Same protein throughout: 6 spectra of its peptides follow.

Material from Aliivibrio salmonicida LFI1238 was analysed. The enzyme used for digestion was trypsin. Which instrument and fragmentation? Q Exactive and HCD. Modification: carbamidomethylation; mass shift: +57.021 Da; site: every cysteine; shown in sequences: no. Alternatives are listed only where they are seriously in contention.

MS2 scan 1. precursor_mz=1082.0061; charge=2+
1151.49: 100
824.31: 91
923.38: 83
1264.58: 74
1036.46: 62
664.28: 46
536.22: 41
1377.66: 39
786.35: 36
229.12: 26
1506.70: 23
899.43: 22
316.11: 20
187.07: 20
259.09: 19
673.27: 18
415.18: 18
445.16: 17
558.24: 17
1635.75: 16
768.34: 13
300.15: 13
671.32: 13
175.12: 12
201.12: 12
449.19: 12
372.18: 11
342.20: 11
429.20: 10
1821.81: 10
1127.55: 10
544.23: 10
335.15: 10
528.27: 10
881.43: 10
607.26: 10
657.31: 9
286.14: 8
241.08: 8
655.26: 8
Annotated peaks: 1151.49 y(10), 824.31 y(7), 923.38 y(8), 1264.58 y(11), 1036.46 y(9), 664.28 y(6), 536.22 y(4), 1377.66 y(12), 786.35 b(7), 229.12 b(2), 1506.70 y(13), 899.43 b(8), 316.11 internal GEE, 187.07 internal GE, 259.09 internal EE, 415.18 internal DIGE, 445.16 internal GEEE, 1635.75 y(14), 768.34 b(7)-H2O, 300.15 internal IGE, 175.12 y(1), 201.12 a(2), 449.19 y(3), 372.18 internal EEL, 342.20 b(3), 429.20 internal IGEE, 1821.81 y(16), 1127.55 b(10), 335.15 y(2), 528.27 b(5), 881.43 b(8)-H2O, 607.26 y(5), 657.31 b(6), 286.14 internal DIG, 241.08 internal EE-H2O
Sequences that fit:
1) IDIGEEELLDIVCGASNCR (0.99)

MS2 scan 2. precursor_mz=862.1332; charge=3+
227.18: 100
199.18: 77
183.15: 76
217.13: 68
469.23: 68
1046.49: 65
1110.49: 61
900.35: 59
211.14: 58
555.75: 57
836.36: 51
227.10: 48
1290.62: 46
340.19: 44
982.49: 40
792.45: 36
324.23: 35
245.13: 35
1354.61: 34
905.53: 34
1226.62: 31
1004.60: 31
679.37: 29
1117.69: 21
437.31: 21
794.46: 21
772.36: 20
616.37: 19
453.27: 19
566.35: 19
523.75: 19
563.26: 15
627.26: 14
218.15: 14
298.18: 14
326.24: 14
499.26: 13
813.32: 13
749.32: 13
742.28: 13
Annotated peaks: 227.18 b(2), 199.18 a(2), 469.23 internal PEIE, 1046.49 y(10)-CH4SO, 1110.49 y(10), 900.35 y(8), 555.75 y(10)++, 836.36 y(8)-CH4SO, 1290.62 y(12)-CH4SO, 340.19 internal PEI, 324.23 internal PLI, 1354.61 y(12), 1004.60 b(9), 679.37 internal PEIEPL, 1117.69 b(10), 437.31 internal PLIL, 794.46 b(7), 453.27 internal IEPL, 523.75 y(10)-CH4SO++, 563.26 y(5)-CH4SO, 627.26 y(5), 298.18 internal PIS, 326.24 b(3), 813.32 y(7), 749.32 y(7)-CH4SO, 742.28 y(6)
Sequences that fit:
1) LIVPEIEPLILPFPISADM(ox)SAM(ox)R (0.99)

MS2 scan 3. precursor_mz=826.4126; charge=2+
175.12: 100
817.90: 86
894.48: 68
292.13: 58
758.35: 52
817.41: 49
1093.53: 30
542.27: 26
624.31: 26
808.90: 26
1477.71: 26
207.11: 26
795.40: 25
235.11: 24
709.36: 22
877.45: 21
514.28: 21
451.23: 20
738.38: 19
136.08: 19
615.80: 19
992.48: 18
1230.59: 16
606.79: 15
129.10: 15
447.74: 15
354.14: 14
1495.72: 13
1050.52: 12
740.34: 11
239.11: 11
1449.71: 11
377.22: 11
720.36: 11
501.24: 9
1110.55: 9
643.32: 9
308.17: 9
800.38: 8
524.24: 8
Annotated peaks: 175.12 y(1), 817.90 p-NH3++, 894.48 y(7), 292.13 b(3), 758.35 b(7), 817.41 p-H2O++, 1093.53 y(9)-NH3, 542.27 b(5), 624.31 y(10)++, 1477.71 b(13), 207.11 a(2), 235.11 b(2), 709.36 y(12)++, 877.45 y(7)-NH3, 514.28 a(5), 451.23 y(3), 136.08 imm(Y), 615.80 y(10)-NH3++, 992.48 y(8)-NH3, 1230.59 y(10)-NH3, 447.74 y(7)++, 354.14 internal HTD, 740.34 b(7)-H2O, 239.11 internal HT, 1449.71 a(13), 1110.55 y(9), 643.32 b(6), 308.17 internal GLH
Sequences that fit:
1) AYGLHTDSSLRFER (0.99)

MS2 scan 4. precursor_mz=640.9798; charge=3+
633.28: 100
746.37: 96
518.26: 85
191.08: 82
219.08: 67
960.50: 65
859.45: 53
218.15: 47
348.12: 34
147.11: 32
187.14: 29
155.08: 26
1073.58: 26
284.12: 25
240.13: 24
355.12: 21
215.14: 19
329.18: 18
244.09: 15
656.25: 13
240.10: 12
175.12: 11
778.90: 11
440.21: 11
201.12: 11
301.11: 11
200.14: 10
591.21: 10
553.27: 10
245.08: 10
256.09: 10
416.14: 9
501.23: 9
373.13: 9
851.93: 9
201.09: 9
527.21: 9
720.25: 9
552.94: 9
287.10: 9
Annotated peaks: 633.28 y(6), 746.37 y(7), 518.26 y(5), 191.08 a(2), 219.08 b(2), 960.50 y(9), 859.45 y(8), 218.15 y(2), 348.12 b(3), 147.11 y(1), 187.14 internal LT-CO, 155.08 b(2)-CH4SO, 1073.58 y(10), 284.12 b(3)-CH4SO, 355.12 internal EQD-H2O, 215.14 internal LT, 329.18 y(3)-H2O, 244.09 internal QD, 656.25 b(6)-CH4SO, 778.90 y(14)-NH3++, 201.12 y(2)-NH3, 301.11 internal GNE, 200.14 y(2)-H2O, 591.21 b(5), 245.08 internal DE, 416.14 internal DGNE, 501.23 y(5)-NH3, 373.13 internal EQD, 851.93 y(15)++, 201.09 internal AE, 527.21 b(5)-CH4SO, 720.25 b(6), 287.10 internal DGN
Sequences that fit:
1) M(ox)AEQDEKLTLLDGNEAK (0.99)

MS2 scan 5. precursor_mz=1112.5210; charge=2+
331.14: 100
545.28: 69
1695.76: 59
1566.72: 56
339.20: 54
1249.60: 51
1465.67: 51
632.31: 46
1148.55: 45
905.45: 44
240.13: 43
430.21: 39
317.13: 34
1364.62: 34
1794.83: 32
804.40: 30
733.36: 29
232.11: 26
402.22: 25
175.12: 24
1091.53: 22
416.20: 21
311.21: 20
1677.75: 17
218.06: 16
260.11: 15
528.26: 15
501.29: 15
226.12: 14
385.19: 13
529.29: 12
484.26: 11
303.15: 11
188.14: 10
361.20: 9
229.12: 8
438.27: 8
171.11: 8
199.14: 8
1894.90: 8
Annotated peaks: 331.14 b(3), 545.28 y(4), 1695.76 y(15), 1566.72 y(14), 1249.60 y(11), 1465.67 y(13), 632.31 y(5), 1148.55 y(10), 905.45 y(8), 430.21 b(4), 317.13 internal GCV, 1364.62 y(12), 1794.83 y(16), 804.40 y(7), 733.36 y(6), 232.11 internal CV-CO, 402.22 a(4), 175.12 y(1), 1091.53 y(9), 416.20 internal GCVV, 1677.75 y(15)-H2O, 218.06 internal GC, 260.11 internal CV, 528.26 y(4)-NH3, 501.29 a(5), 529.29 b(5), 303.15 a(3), 361.20 y(2), 229.12 internal VE, 171.11 b(2), 199.14 internal VV
Sequences that fit:
1) LGCVVETTDTGWTATSPSWR (0.99)

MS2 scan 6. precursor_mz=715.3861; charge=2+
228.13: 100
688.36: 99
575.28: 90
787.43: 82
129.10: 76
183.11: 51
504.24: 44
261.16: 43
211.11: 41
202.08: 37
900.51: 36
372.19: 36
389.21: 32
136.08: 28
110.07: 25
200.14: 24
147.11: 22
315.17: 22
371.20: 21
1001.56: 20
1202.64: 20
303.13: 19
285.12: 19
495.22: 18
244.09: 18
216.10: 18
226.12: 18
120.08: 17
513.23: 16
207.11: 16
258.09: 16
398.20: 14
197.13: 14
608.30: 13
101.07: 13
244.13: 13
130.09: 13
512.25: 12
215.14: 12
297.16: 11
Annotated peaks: 228.13 b(2), 688.36 y(6), 575.28 y(5), 787.43 y(7), 129.10 y(1)-H2O, 504.24 y(4), 261.16 y(2), 211.11 b(2)-NH3, 202.08 internal NS, 900.51 y(8), 372.19 y(3)-NH3, 389.21 y(3), 200.14 a(2), 147.11 y(1), 315.17 b(3), 371.20 y(3)-H2O, 1001.56 y(9), 1202.64 y(11), 303.13 internal SNT, 285.12 internal SNT-H2O, 244.09 internal DQ, 216.10 internal NT, 513.23 b(5)-NH3, 197.13 internal TL-H2O, 101.07 imm(Q), 244.13 y(2)-NH3, 130.09 y(1)-NH3, 512.25 b(5)-H2O, 215.14 internal TL, 297.16 b(3)-H2O
Sequences that fit:
1) LNSNTLVIADQNK (0.99)

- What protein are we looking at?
  Phenylalanine--tRNA ligase beta subunit (pheT, B6EN07).

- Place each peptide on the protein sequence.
  IDIGEEELLDIVCGASNCR (67-85), MAEQDEKLTLLDGNEAK (280-296), LNSNTLVIADQNK (297-309), AYGLHTDSSLRFER (349-362), LGCVVETTDTGWTATSPSWR (433-452), LIVPEIEPLILPFPISADMSAMR (523-545).

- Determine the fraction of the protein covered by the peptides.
  They cover 13% of the protein, 106 of its 795 residues.